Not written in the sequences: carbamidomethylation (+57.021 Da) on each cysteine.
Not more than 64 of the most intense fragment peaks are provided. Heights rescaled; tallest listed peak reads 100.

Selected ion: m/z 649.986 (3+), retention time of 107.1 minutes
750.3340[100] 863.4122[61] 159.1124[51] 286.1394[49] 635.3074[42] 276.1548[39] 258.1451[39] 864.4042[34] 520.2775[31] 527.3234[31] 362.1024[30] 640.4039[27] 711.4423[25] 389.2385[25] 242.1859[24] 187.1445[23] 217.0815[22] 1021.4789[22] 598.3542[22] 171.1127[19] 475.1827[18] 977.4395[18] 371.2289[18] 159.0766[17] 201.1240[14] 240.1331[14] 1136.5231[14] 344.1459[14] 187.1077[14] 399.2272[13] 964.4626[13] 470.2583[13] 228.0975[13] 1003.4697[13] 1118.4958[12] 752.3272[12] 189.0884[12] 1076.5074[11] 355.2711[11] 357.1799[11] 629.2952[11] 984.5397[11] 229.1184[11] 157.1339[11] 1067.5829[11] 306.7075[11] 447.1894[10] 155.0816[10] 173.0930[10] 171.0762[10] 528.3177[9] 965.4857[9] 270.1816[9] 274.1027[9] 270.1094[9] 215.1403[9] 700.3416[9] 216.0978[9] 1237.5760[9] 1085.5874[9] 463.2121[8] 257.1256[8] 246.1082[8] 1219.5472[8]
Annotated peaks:
m/z 629.30: y5
m/z 700.34: y6 +A
m/z 863.41: y7 +Y
m/z 977.44: y8 +N
m/z 1076.51: y9 +V
m/z 187.11: b2 +SV
m/z 159.11: a2
Candidates:
- SVNTIEDLVNYASHTER	very likely
Mods: none; Backbone bonds with an ion: 6 of 16; Source protein: Transcriptional regulator, GntR family (Rmet_5470, Q1LBZ7); Position in protein: 77-93; Precursor neutral mass: 1946.936 Da; Order not fixed by the main ion series: S1-V2, N3-L8, S13-R17
Probably mixed in: LKLGDIATDGTLDDMIEK [z=3] - b2 242.19, y2 276.15, b3 355.27, y3 389.24, y4 520.28, y5 635.31, b6 640.40, b7 711.44, y6 750.33, y8 964.46, b10 984.54, y9 1021.48, b11 1085.59

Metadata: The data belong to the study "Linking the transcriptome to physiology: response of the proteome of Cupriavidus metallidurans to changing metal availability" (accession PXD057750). Species sampled: Cupriavidus metallidurans CH34. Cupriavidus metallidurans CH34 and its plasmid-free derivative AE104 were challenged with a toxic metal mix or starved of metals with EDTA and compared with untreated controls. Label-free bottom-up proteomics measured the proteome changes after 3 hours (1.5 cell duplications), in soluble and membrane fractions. Conditions of this sample: medium: Tris-buffered mineral salt medium with sodium gluconate. Protease: trypsin. Instrument: Orbitrap Exploris 480, HCD.